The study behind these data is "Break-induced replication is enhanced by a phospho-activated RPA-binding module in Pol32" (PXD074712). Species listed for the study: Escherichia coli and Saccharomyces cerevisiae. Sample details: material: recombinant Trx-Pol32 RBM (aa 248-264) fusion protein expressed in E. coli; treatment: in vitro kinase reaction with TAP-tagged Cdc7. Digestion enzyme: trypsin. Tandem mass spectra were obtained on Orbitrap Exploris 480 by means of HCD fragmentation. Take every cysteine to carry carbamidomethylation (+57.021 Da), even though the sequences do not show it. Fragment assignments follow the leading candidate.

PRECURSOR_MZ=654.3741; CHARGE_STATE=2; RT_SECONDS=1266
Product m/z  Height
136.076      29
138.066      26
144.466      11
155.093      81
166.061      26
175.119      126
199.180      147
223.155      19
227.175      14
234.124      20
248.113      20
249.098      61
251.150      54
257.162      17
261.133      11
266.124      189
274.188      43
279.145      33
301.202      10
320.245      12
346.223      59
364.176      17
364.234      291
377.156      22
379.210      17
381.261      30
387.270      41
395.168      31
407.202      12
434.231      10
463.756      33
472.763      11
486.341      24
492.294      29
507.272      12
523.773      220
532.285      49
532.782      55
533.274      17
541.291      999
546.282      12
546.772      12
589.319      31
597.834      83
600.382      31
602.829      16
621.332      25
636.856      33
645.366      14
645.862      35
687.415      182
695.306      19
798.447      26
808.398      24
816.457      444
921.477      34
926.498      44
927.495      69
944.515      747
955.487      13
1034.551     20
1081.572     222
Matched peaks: y(1) 175.12, a(2) 199.18, internal IH-CO 223.16, b(2) 227.18, internal IH 251.15, y(2)-NH3 257.16, internal HQ 266.12, y(2) 274.19, b(3)-H2O 346.22, b(3) 364.23, internal HQE-H2O 377.16, internal IHQ 379.21, y(3) 387.27, internal HQE 395.17, y(8)-H2O^2+ 463.76, y(8)^2+ 472.76, y(4) 486.34, b(4) 492.29, y(9)-H2O^2+ 532.29, y(9)-NH3^2+ 532.78, y(9)^2+ 541.29, y(10)-NH3^2+ 589.32, y(10)^2+ 597.83, y(5) 600.38, b(5) 621.33, p-H2O^2+ 645.37, p-NH3^2+ 645.86, y(6) 687.42, y(7)-H2O 798.45, y(7) 816.46, b(8) 921.48, y(8)-H2O 926.50, y(8)-NH3 927.50, y(8) 944.52, y(9) 1081.57
Sequences that fit:
* LIHQESNVIVR, 99%
Calculated mass: 1306.7357 Da
Matched intensity: 84%
Backbone bonds with an ion: 10 of 10
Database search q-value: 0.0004
Taxon: Escherichia coli
Neutral mass: 1306.734 Da
Peptide ends: one end was not made by the enzyme